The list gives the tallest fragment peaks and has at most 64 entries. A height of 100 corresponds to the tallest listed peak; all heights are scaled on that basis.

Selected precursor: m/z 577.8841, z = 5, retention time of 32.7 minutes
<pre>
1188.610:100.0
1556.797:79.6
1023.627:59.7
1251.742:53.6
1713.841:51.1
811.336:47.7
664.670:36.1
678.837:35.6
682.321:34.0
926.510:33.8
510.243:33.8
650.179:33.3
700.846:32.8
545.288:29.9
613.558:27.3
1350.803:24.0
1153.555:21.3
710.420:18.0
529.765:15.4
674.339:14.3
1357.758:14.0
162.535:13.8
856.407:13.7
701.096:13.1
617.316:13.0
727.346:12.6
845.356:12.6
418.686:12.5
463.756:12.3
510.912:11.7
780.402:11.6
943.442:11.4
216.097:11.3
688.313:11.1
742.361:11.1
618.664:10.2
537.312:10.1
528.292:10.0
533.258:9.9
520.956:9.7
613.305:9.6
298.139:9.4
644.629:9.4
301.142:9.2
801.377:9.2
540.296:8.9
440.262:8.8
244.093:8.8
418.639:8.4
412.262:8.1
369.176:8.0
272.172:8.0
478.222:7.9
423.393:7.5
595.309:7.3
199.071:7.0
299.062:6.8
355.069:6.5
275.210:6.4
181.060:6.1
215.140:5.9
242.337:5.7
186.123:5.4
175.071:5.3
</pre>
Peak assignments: 275.210 [y2]; 412.262 [y3]; 926.510 [y8]; 463.756 [y8(2+)]; 545.288 [y9(2+)]; 1556.797 [y14]; 175.071 [b2]; 688.313 [b7]; 801.377 [b8]
Candidates, best first:
1. SSYVHGGLDNNGKPAEAVYGQSEIHKK [more likely than not, 75%]
Measured neutral mass: 2884.384 Da

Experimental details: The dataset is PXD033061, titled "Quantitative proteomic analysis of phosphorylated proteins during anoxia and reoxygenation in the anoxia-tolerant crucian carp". Organism: Carassius carassius. Sample conditions: material: brain; extract: phosphopeptides (TiO2 enrichment). Enzyme used for proteolysis: trypsin. Source instrument: Q Exactive.